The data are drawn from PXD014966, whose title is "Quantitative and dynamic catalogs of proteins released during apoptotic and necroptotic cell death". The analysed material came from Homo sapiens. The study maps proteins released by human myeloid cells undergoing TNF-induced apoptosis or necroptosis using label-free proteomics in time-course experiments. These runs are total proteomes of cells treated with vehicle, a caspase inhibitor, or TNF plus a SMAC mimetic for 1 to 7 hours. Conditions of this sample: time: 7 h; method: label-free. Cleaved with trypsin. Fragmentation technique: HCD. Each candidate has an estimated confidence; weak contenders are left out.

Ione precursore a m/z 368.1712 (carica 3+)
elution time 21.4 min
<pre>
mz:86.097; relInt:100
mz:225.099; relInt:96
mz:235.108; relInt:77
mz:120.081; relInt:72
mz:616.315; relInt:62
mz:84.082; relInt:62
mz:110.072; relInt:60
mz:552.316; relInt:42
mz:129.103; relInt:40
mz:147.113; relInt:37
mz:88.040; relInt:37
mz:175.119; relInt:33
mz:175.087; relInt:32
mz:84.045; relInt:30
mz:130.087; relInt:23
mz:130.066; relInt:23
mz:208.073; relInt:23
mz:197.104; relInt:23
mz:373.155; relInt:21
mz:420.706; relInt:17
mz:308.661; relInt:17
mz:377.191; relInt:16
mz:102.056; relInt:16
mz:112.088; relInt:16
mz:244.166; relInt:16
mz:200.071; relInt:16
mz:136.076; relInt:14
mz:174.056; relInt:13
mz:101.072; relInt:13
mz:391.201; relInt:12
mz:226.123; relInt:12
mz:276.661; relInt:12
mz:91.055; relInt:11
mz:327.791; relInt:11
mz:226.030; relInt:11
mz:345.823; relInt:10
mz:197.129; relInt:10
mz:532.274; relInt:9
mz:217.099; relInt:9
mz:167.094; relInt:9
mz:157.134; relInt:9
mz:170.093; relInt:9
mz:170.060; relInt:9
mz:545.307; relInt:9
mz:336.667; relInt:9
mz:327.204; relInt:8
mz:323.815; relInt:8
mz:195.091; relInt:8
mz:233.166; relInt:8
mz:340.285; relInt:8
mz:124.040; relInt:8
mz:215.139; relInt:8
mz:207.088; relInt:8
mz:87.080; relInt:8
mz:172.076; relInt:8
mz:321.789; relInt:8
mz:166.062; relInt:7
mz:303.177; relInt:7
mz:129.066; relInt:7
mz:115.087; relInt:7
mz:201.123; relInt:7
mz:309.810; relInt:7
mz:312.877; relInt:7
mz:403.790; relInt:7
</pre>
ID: DFSHPQM[Oxidation]PK
P(correct): 99%
Other possibilities: -
Modified residues: oxidation on M7
Molecular formula: C48H71N13O15S
Calculated mass: 1101.4913 Da
Matched intensity: 50%
Bond coverage: 6 of 8
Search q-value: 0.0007
Species: Homo sapiens
Observed mass: 1101.492 Da
Stretches of unproven order: D1-F2, P5-Q6
Peak labels: 84.045 = Q-NH3 immonium; 84.082 = K-NH3 immonium; 88.040 = a(1); 101.072 = Q immonium; 110.072 = H immonium; 120.081 = F immonium; 129.103 = y(1)-H2O; 130.087 = y(1)-NH3; 147.113 = y(1); 235.108 = a(2); 244.166 = y(2); 276.661 = y(5)-CH4SO++; 308.661 = y(5)++; 327.204 = y(3)-CH4SO; 373.155 = int(PQM[Oxidation]); 377.191 = y(6)++; 391.201 = y(3); 420.706 = y(7)++; 552.316 = y(5)-CH4SO; 616.315 = y(5)